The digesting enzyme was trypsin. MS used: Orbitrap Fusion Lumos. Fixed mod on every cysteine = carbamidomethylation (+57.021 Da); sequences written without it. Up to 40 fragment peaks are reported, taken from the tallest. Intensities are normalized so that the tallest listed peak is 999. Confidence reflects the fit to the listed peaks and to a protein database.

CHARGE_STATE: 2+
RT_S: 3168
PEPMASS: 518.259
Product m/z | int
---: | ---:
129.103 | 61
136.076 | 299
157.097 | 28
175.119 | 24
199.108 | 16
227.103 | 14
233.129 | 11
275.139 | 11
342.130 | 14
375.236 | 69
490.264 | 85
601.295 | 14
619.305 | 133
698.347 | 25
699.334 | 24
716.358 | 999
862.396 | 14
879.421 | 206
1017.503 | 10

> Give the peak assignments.
175.119 -> y1 | 375.236 -> y3 | 490.264 -> y4 | 619.305 -> y5 | 716.358 -> y6 | 879.421 -> y7 | 157.097 -> b2 | 601.295 -> y5-H2O | 698.347 -> y6-H2O | 699.334 -> y6-NH3 | 862.396 -> y7-NH3 | 129.103 -> a2 | 199.108 -> PE-CO internal | 227.103 -> PE internal | 342.130 -> PED internal | 136.076 -> imm(Y)

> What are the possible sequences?
1. GVYPEDSLR	0.99

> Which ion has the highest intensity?
The peak at m/z 716.358 is the ion y6, which here means the last 6 residues (PEDSLR), charge 1+.

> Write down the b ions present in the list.
b2.